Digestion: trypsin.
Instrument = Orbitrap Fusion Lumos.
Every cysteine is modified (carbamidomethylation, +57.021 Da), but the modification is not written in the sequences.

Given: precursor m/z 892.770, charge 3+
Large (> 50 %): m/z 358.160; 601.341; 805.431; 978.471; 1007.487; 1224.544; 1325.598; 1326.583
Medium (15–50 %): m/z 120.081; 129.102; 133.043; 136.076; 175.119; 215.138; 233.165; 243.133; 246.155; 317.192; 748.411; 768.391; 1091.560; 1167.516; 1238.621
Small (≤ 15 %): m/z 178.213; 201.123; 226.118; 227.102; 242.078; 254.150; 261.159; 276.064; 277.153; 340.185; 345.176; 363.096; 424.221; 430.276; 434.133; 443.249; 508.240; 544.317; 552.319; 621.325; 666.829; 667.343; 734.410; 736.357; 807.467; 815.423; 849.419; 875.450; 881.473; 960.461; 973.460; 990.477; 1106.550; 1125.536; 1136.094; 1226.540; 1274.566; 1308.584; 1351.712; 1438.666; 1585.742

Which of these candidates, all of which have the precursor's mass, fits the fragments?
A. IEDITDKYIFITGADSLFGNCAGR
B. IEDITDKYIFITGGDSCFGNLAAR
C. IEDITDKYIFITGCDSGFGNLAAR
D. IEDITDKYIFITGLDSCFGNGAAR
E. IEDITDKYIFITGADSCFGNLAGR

Answer: C, IEDITDKYIFITGCDSGFGNLAAR.

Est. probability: 0.99
Assignments:
1224.544 → y12
601.341 → y6
805.431 → y8
1007.487 → y10
1325.598 → y13
358.160 → b3
978.471 → b8
1167.516 → y11
215.138 → a2
120.081 → imm. F
1091.560 → b9
748.411 → y7
175.119 → y1
1238.621 → b10
243.133 → b2
317.192 → y3
133.043 → imm. C(cam)
246.155 → y2
233.165 → int IF-CO
136.076 → imm. Y
276.064 → int CD
1438.666 → y14
544.317 → y5
345.176 → int TDK
960.461 → b8-H2O
261.159 → int IF
430.276 → y4
434.133 → int TGCD
277.153 → int YI
815.423 → b7
552.319 → int KYIF
1585.742 → y15
508.240 → int TDKY
1351.712 → b11
424.221 → int YIF
363.096 → int CDS